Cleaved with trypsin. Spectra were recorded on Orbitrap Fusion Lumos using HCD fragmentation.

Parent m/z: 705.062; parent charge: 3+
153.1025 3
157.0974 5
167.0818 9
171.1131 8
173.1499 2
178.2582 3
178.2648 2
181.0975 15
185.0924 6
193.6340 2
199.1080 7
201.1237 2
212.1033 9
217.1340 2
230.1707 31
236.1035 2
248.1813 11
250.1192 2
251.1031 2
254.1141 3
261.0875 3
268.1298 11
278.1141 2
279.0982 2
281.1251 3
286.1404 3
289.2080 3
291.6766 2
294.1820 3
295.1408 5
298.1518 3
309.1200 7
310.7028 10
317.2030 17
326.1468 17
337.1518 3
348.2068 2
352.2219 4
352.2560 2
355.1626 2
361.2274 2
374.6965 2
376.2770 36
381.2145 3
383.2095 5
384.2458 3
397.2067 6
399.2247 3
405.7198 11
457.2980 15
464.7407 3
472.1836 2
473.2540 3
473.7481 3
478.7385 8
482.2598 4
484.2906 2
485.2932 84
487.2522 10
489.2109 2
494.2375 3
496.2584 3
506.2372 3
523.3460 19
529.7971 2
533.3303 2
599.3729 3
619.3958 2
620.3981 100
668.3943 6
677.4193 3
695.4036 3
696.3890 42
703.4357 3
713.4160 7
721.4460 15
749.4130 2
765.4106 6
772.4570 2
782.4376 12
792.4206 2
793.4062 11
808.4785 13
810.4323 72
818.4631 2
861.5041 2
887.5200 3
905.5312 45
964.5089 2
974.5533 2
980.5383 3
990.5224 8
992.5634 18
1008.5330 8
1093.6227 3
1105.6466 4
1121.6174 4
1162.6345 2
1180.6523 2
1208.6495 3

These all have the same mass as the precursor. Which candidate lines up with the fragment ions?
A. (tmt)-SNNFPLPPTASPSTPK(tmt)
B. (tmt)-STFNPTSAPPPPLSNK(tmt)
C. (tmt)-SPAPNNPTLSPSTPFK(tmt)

C; (tmt)-SPAPNNPTLSPSTPFK(tmt). Matched b and y ion counts: 2 for A, 3 for B and 17 for C.

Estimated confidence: 0.99
Fragment matches: 157.0974: internal-SP-CO; 167.0818: internal-SP-H2O; 171.1131: internal-PT-CO; 181.0975: internal-PT-H2O; 185.0924: internal-SP; 199.1080: internal-PT; 201.1237: internal-LS; 212.1033: internal-PN; 230.1707: intact tag; 268.1298: internal-PST-H2O; 286.1404: internal-PST; 289.2080: a(1); 310.7028: y(3) 2+; 317.2030: b(1); 326.1468: internal-PNN; 352.2219: y(4)-H2O 2+; 361.2274: y(4) 2+; 376.2770: y(1); 399.2247: internal-PTLS; 457.2980: a(3); 485.2932: b(3); 494.2375: internal-PAPNN; 523.3460: y(2); 620.3981: y(3); 668.3943: a(5); 696.3890: b(5); 703.4357: y(4)-H2O; 721.4460: y(4); 782.4376: a(6); 792.4206: b(6)-H2O; 793.4062: b(6)-NH3; 808.4785: y(5); 810.4323: b(6); 887.5200: y(6)-H2O; 905.5312: y(6); 974.5533: y(7)-H2O; 980.5383: a(8); 990.5224: b(8)-H2O; 992.5634: y(7); 1008.5330: b(8); 1093.6227: a(9); 1105.6466: y(8); 1121.6174: b(9); 1180.6523: a(10); 1208.6495: b(10)